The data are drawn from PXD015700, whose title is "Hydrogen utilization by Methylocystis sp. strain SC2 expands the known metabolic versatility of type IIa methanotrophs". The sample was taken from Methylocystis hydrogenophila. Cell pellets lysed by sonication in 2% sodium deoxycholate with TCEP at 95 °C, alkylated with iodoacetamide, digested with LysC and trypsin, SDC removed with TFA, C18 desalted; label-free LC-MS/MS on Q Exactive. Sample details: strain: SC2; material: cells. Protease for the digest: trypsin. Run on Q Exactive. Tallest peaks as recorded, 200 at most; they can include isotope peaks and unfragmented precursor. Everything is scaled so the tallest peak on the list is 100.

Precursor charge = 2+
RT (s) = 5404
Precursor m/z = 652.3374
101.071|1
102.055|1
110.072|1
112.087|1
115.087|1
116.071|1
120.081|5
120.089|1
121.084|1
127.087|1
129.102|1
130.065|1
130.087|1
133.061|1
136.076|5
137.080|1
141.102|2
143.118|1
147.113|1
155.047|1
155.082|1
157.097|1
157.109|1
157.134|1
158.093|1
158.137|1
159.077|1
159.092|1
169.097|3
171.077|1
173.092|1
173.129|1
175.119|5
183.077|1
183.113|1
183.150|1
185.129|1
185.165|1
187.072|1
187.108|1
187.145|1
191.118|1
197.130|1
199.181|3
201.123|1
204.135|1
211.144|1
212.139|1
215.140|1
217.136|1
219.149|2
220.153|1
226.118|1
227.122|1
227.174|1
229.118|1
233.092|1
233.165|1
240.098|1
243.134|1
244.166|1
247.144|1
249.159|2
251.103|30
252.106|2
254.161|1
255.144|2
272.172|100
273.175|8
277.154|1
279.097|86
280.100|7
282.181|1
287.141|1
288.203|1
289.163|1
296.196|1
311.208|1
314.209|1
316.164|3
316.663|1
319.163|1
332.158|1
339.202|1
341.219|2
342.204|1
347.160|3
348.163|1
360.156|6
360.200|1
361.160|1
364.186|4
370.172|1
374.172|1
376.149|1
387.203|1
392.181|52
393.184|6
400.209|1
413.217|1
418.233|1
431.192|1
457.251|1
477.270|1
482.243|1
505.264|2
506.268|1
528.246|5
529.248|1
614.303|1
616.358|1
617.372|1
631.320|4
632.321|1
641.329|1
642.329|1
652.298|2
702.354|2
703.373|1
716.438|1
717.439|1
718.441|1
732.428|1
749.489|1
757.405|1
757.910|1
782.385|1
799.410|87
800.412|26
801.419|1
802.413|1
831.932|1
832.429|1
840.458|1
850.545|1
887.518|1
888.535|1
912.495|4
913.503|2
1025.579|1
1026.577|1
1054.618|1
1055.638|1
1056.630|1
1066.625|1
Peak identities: y1 at 175.119; y2 at 272.172; y3 at 387.203; y5 at 631.320; y5(2+) at 316.164; y6 at 702.354; y7 at 799.410; y7(2+) at 400.209; y8 at 912.495; y9 at 1025.579; b2 at 279.097; b3 at 392.181; b4 at 505.264; y1-H2O at 157.109; y1-NH3 at 158.093; y2-H2O at 254.161; y2-NH3 at 255.144; y3-NH3 at 370.172; y7-NH3 at 782.385; b3-H2O at 374.172; a2 at 251.103; a3 at 364.186; a4 at 477.270; PA-CO internal at 141.102; PA internal at 169.097; IP-CO internal at 183.150; II-CO internal at 199.181; IP internal at 211.144; II internal at 227.174; YI-CO internal at 249.159; YI internal at 277.154; IPA internal at 282.181; PFD internal at 360.156; PAPF internal at 413.217; APFD internal at 431.192; PAPFD internal at 528.246; Imm-R-NH3 at 112.087; Imm-F at 120.081; Imm-Y at 136.076; Imm-F M+1 at 121.084; Imm-Y M+1 at 137.080; a2 M+1 at 252.106; y2 M+1 at 273.175; b2 M+1 at 280.100; y5(2+) M+1 at 316.663; PFD internal M+1 at 361.160; b3 M+1 at 393.184; b4 M+1 at 506.268; PAPFD internal M+1 at 529.248; y5 M+1 at 632.321; y7 M+1 at 800.412; y7 M+2 at 801.419; y8 M+1 at 913.503; y9 M+1 at 1026.577
Top candidate: DYIIPAPFDPR, about even, 60%; or DYLIPAPFDPR, less likely, 35%